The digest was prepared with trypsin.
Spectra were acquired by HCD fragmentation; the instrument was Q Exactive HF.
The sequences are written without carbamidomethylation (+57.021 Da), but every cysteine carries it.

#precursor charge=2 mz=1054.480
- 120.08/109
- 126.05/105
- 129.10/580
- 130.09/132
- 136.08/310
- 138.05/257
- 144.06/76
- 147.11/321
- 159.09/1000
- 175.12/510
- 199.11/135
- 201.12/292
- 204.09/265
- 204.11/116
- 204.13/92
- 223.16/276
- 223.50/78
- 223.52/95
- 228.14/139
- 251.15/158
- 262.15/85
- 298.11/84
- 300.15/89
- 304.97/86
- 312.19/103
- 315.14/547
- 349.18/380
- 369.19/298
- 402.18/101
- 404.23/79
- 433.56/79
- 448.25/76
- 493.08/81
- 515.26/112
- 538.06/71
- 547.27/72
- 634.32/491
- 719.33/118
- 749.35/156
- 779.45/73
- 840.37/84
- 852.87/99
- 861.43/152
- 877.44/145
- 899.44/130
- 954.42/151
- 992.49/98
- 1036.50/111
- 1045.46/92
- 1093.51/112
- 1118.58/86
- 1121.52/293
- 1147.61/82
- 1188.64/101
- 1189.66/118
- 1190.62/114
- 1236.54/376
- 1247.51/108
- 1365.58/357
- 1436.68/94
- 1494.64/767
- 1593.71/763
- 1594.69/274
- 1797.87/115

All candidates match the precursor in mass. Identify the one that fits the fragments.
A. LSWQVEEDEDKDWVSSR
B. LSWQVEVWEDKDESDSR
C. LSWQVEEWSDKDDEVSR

A, namely LSWQVEEDEDKDWVSSR. Matched b and y fragment ions: 16 for A, 8 for B and 9 for C.

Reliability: 0.99
Marked peaks: 159.09 -> immonium W, 175.12 -> y1, 201.12 -> b2, 228.14 -> internal-QV, 262.15 -> y2, 315.14 -> internal-WQ, 349.18 -> y3, 369.19 -> b3-18, 402.18 -> internal-SWQ, 448.25 -> y4, 515.26 -> b4, 634.32 -> y5, 749.35 -> y6, 852.87 -> y14-17^2, 877.44 -> y7, 954.42 -> y15^2, 992.49 -> y8, 1045.46 -> p-18^2, 1121.52 -> y9, 1236.54 -> y10, 1365.58 -> y11, 1494.64 -> y12, 1593.71 -> y13